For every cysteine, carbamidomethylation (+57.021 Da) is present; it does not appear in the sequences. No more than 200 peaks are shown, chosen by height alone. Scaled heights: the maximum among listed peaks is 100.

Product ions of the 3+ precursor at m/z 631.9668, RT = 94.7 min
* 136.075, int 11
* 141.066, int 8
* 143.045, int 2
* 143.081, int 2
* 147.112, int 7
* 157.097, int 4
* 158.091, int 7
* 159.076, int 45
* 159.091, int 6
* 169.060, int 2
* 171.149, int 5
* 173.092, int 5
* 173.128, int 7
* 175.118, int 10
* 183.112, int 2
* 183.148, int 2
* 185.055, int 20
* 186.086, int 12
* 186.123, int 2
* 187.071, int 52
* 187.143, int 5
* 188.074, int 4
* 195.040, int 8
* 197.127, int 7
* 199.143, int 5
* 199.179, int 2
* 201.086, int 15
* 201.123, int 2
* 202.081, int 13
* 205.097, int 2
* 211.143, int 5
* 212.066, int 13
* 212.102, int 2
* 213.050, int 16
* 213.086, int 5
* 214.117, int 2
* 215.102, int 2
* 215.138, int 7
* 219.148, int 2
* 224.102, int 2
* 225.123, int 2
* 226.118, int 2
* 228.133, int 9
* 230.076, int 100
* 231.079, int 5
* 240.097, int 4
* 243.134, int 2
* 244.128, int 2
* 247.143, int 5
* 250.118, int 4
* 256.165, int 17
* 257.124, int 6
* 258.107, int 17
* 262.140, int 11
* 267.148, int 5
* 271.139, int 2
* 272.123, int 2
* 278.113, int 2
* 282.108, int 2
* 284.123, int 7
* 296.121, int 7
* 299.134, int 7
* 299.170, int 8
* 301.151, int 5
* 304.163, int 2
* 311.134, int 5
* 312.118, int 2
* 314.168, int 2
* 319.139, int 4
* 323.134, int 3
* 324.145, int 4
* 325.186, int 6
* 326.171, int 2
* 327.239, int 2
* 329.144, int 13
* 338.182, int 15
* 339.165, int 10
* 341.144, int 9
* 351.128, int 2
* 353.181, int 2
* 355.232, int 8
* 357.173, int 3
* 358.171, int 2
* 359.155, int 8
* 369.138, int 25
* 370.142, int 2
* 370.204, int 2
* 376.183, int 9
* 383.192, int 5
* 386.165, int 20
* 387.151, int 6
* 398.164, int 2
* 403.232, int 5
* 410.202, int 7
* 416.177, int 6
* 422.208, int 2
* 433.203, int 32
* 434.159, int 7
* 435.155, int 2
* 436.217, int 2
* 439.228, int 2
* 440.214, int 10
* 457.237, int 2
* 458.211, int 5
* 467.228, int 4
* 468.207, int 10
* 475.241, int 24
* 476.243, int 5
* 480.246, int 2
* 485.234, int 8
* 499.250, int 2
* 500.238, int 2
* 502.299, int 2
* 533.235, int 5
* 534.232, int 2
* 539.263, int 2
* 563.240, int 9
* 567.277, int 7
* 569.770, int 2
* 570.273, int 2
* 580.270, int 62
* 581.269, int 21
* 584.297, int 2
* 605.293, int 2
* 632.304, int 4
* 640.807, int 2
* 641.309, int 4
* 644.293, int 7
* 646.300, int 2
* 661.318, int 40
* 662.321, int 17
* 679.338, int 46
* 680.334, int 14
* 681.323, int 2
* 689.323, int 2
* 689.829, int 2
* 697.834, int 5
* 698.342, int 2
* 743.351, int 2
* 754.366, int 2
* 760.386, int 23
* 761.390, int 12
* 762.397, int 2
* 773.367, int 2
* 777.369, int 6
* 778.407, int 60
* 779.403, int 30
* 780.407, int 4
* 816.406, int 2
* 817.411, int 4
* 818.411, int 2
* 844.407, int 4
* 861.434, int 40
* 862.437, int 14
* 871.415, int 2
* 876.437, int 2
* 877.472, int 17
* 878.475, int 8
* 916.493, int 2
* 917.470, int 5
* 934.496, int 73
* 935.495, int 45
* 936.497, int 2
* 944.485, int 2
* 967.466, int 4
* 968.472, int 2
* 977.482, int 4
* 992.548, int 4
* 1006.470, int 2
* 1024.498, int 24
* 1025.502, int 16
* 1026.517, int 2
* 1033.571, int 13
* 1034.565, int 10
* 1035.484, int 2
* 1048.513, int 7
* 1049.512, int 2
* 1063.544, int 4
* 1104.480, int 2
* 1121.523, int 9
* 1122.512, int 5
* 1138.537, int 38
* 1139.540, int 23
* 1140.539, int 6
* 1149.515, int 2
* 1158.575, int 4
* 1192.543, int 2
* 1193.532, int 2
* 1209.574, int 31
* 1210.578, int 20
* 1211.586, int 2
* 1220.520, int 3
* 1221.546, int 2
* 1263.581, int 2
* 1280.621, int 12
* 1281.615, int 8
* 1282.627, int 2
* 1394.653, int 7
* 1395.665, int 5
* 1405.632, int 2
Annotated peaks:
175.118: y1 +R
338.182: y2 +Y
475.241: y3 +H
661.318: y4 +W
760.386: y5 +V
861.434: y6 +T
1024.498: y7 +Y
1138.537: y8 +N
569.770: y8++
1209.574: y9 +A
605.293: y9++
1280.621: y10 +A
640.807: y10++
1394.653: y11 +N
697.834: y11++
754.366: y12++ +L
187.071: b2 +DA
258.107: b3 +A
387.151: b4 +E
500.238: b5 +L
158.091: y1-NH3
458.211: y3-NH3
644.293: y4-NH3
844.407: y6-NH3
1121.523: y8-NH3
1192.543: y9-NH3
1263.581: y10-NH3
689.323: y11-NH3++
169.060: b2-H2O
240.097: b3-H2O
369.138: b4-H2O
159.076: a2
359.155: a4
257.124: internal NAA
272.123: internal AAE
299.170: internal LNA
314.168: internal AEL
339.165: internal ELN-H2O
357.173: internal ELN
370.204: internal LNAA
136.075: imm(Y)
159.091: imm(W)
188.074: b2 isotope
370.142: b4-H2O isotope
476.243: y3 isotope
570.273: y8++ isotope
662.321: y4 isotope
689.829: y11-NH3++ isotope
698.342: y11++ isotope
761.390: y5 isotope
762.397: y5 2nd isotope
862.437: y6 isotope
1025.502: y7 isotope
1139.540: y8 isotope
1140.539: y8 2nd isotope
1210.578: y9 isotope
1211.586: y9 2nd isotope
1281.615: y10 isotope
1282.627: y10 2nd isotope
1395.665: y11 isotope
Proposed sequence: DAAELNAANYTVWHYR
Chance of being right: 0.99
Alternative assignments: none in contention
PTMs: none
Calculated monoisotopic mass: 1892.8806 Da
Precursor mass error: -1.0 ppm
Cleavages seen: 14 of 15
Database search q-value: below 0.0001
Protein's organism: Mytilus edulis
Observed mass: 1892.879 Da
Order not shown by the fragments: D1-A2
Likely interfering peptide: DNVGVVVFGNDK [z=2] - y1 147.112, b2 230.076, y2 262.140, b3 329.144, y3 376.183, b4 386.165, y4 433.203, b5 485.234, y5 580.270, y6 679.338, y7 778.407, y8 877.472, y9 934.496, y10 1033.571

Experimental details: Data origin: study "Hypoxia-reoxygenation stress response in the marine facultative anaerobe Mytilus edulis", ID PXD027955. The specimen is from Mytilus edulis. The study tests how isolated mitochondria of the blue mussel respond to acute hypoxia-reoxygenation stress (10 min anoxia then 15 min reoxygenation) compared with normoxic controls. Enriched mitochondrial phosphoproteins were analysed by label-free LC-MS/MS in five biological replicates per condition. Peptides were generated by digestion with trypsin. These spectra were measured on Q Exactive.